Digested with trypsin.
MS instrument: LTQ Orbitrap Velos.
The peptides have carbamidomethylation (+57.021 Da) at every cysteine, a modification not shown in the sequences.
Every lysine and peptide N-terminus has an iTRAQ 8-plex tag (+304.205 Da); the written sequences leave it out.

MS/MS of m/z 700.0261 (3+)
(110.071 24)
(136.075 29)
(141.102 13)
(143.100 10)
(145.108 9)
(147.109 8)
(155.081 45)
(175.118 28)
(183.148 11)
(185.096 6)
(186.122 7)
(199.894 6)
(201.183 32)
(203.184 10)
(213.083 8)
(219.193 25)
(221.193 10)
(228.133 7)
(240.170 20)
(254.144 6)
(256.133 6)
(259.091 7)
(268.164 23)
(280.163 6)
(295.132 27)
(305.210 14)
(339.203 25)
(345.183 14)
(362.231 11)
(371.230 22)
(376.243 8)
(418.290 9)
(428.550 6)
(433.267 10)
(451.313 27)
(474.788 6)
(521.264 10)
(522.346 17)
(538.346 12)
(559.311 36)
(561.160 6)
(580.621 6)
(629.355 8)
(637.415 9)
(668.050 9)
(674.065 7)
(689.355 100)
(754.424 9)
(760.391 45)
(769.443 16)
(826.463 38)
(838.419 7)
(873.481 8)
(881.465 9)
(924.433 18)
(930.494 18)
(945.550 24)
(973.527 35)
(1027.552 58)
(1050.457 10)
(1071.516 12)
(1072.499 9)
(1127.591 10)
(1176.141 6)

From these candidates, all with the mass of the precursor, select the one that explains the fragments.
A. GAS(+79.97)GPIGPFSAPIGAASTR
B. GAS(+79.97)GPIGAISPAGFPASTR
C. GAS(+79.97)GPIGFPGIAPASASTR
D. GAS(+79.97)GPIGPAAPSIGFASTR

Option C. Match counts for b and y ions: 5 for A, 4 for B, 12 for C and 4 for D.

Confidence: 0.99
Matched peaks:
155.081,internal GP
175.118,y1
268.164,internal GPI
305.210,tag ion
339.203,internal PGIA
345.183,y7^2+
362.231,b1
433.267,b2
521.264,y5
559.311,b4-H3PO4
689.355,y7
760.391,y8
769.443,b6-H3PO4
826.463,b7-H3PO4
873.481,y9
924.433,b7
930.494,y10
973.527,b8-H3PO4
1027.552,y11
1071.516,b8
1127.591,b10-H3PO4